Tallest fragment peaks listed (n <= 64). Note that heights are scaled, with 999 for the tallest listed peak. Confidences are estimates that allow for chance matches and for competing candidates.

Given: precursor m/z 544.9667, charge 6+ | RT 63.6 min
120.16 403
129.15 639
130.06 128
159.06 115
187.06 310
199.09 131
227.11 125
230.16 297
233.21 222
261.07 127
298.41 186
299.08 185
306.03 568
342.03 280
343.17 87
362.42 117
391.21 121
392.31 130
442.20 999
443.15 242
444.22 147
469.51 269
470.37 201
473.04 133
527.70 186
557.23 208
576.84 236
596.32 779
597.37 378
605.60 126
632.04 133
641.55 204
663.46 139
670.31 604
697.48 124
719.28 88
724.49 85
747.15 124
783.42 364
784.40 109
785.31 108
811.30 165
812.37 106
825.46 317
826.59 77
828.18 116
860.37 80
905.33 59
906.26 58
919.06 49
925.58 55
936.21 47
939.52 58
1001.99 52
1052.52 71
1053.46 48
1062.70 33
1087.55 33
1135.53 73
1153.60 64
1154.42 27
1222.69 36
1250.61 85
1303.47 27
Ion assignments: [(596.32, "y5+"), (724.49, "y6+ +K"), (825.46, "y7+ +T"), (576.84, "y10++ +DVI"), (641.55, "y11++ +E"), (936.21, "y16++"), (663.46, "b6+"), (1052.52, "b9+ +NFQ"), (1153.60, "b10+ +T"), (811.30, "b14++"), (919.06, "b16++ +DT"), (129.15, "y1-H2O+"), (120.16, "immonium F"), (597.37, "y5+ iso1"), (826.59, "y7+ iso1"), (1053.46, "b9+ iso1"), (1154.42, "b10+ iso1")]
Leading candidate: IGILHENFQTLKPEDTFEDVITKPPVRK (confidence 90%)
Calculated monoisotopic mass: 3263.7554 Da
Matched intensity: 31%
Bond coverage: 11 of 27
Protein match: Dynein light intermediate chain (dync1li1.L, Q7ZXE7)
Precursor neutral mass: 3263.757 Da

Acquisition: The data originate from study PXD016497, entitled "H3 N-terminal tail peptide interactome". Organism(s): Xenopus laevis. Sample details: material: egg extract; extract: biotinylated H3.3 N-terminal tail peptide pull-down, streptavidin beads. The digest was prepared with trypsin. Instrument = Orbitrap Fusion; fragmentation = HCD. Expect fragment mass errors of up to 0.5 m/z.